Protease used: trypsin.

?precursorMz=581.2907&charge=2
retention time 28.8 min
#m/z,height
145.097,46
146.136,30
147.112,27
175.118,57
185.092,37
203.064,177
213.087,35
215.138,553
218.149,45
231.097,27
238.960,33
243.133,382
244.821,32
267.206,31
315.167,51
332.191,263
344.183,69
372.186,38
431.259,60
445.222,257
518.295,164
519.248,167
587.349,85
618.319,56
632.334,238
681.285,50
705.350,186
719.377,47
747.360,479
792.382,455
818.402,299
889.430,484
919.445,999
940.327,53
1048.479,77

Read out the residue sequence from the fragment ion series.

The precursor is at m/z 581.2907, its charge is 2+, and its neutral mass is 1160.567 Da.

From a start of water plus a proton (19.018), the y ions read from the C-terminal end:
y1 147.112: +128.094 = K
y2 218.149: +71.037 = A
y3 332.191: +114.042 = N
y4 431.259: +99.068 = V
y5 518.295: +87.036 = S
y6 632.334: +114.039 = N
y7 747.360: +115.026 = D
y8 818.402: +71.042 = A
y9 919.445: +101.043 = T
y10 1048.479: +129.034 = E
The last y ion falls 113.10 short of MH+, which corresponds to L/I

From a start of one proton (1.007), the b ions read from the N-terminal end:
b2 243.133: +242.126 = a gap that may be E + L/I, or K + N (this step gives no order)
b3 344.183: +101.050 = T

LETADNSVNAK, calculated mass 1160.567 Da, is the peptide that was matched. The ladders do not distinguish L from I.

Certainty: secure
Annotation:
| m/z | ion |
|---|---|
| 147.112 | y1 |
| 213.087 | int. ET-H2O |
| 215.138 | a2 |
| 218.149 | y2 |
| 231.097 | int. ET |
| 243.133 | b2 |
| 315.167 | y3-NH3 |
| 332.191 | y3 |
| 344.183 | b3 |
| 372.186 | int. SVNA |
| 431.259 | y4 |
| 518.295 | y5 |
| 632.334 | y6 |
| 747.360 | y7 |
| 818.402 | y8 |
| 919.445 | y9 |
| 1048.479 | y10 |